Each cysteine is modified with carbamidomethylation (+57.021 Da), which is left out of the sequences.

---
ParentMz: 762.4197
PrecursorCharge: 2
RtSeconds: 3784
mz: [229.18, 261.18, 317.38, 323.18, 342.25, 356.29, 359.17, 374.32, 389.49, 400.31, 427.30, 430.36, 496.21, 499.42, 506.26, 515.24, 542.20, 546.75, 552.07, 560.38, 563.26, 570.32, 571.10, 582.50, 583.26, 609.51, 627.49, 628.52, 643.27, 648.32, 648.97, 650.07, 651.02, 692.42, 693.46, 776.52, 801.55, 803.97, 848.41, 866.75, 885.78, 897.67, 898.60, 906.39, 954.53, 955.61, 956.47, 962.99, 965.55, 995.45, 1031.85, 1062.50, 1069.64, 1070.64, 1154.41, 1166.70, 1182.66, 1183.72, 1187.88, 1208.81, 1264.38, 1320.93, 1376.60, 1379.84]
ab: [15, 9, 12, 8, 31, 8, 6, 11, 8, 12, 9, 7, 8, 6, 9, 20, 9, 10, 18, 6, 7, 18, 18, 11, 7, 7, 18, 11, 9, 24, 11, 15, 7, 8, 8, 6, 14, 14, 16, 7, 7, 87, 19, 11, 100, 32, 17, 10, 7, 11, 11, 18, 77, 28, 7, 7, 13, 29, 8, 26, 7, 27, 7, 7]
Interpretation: VELLDGPPGSEIIGK (99%)
PTMs: none
Formula: C68H114N16O23
Calculated monoisotopic mass: 1522.8243 Da
Matched intensity: 49%
Backbone bonds with an ion: 9 of 14
Peptide ends: one end was not made by the enzyme
Assigned peaks: 317.38 = y3+, 430.36 = y4+, 897.67 = y9+, 954.53 = y10+, 1069.64 = y11+, 1182.66 = y12+, 229.18 = b2+, 342.25 = b3+, 570.32 = b5+, 627.49 = b6+, 965.55 = b10+, 1320.93 = b13+, 609.51 = b6-H2O+, 427.30 = a4+, 898.60 = y9+ 13C, 955.61 = y10+ 13C, 1070.64 = y11+ 13C

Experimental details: The origin of the sample is Sus scrofa domesticus. Proteins were digested with trypsin. Spectra were recorded on LTQ Orbitrap Velos using CID fragmentation. MS2 resolution: low (0.5 m/z tolerance).